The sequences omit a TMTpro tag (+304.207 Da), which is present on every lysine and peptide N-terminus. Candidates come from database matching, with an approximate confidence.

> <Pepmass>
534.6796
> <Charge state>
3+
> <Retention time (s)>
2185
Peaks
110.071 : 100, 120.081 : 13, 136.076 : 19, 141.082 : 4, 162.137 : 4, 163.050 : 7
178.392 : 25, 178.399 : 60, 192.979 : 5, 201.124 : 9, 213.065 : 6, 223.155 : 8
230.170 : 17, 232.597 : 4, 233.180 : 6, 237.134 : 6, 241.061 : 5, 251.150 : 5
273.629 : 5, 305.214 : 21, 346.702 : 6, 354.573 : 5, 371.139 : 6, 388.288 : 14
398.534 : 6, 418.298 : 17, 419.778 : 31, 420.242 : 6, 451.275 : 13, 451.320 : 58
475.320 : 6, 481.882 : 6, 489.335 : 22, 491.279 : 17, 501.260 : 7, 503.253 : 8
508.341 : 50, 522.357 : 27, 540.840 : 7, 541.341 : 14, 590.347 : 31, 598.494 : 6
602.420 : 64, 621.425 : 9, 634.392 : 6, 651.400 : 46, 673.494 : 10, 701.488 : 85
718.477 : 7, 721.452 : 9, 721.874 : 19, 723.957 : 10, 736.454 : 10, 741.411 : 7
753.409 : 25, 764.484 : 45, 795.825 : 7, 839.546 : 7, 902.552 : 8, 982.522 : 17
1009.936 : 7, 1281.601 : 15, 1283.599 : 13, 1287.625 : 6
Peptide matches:
* IALVHLEAK [0.99]
Modifications: only the fixed ones
Formula: C62[13C]14H130N14[15N]4O18
Theoretical neutral mass: 1601.0162 Da
Matched intensity: 50%
Cleavages seen: 8 of 8
From protein: Mitochondrial import inner membrane translocase subunit TIM21 (TIM21, P53220)
Residues: 182-190
Species: Saccharomyces cerevisiae
Observed mass: 1601.017 Da
Order not fixed by the main ion series: none
Ion assignments: 110.071 imm H, 701.488 b4, 602.420 b3, 451.320 y1, 651.400 y3, 764.484 y4, 419.778 b5 2+, 522.357 y2, 489.335 b2, 305.214 intact tag, 418.298 b1, 451.275 y5 2+, 673.494 a4, 223.155 HL-CO internal, 540.840 b7 2+, 237.134 VH internal, 251.150 HL internal

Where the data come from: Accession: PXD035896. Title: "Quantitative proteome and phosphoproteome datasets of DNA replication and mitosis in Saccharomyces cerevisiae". Sample origin: Saccharomyces cerevisiae. Experimental condition: strain: W303; material: cells; genotype: wild type; medium: YEPD (yeast extract, peptone, glucose); method: TMT isobaric labelling. The proteins underwent trypsin digestion. Spectra were acquired by HCD fragmentation.